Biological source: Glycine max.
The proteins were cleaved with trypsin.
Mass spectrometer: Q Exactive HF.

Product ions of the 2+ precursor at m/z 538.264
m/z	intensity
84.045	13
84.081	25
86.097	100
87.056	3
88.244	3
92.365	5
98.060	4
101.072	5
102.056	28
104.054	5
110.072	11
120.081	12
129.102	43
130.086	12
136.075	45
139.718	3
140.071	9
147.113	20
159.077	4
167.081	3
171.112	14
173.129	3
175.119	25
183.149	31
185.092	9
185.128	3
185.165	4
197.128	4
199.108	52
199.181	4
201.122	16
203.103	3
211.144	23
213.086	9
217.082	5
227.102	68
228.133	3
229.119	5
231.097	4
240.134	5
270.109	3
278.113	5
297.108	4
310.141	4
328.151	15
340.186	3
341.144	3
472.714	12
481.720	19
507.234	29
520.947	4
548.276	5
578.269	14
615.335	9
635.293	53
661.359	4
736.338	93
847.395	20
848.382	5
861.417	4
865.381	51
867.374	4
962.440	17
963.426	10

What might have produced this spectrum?
LPETGAGGSMR
Probability: 0.99

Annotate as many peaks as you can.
[(84.045, "imm(E-H2O)"), (86.097, "imm(L/I)"), (102.056, "imm(E)"), (104.054, "imm(M)"), (159.077, "internal TG"), (175.119, "y1"), (183.149, "a2"), (199.108, "internal PE-CO"), (203.103, "internal ET-CO"), (211.144, "b2"), (213.086, "internal ET-H2O"), (227.102, "internal PE"), (231.097, "internal ET"), (310.141, "internal PET-H2O"), (328.151, "internal PET"), (340.186, "b3"), (472.714, "y10-H2O^2"), (481.720, "y10^2"), (507.234, "y5"), (578.269, "y6"), (635.293, "y7"), (736.338, "y8"), (865.381, "y9"), (962.440, "y10")]

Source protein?
Major facilitator superfamily (MFS) profile domain-containing protein (LOC100791976, I1JSR9), residues 308 to 318 (other genes whose proteins hold it: 1).

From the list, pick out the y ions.
y1, y5, y6, y7, y8, y9 and y10.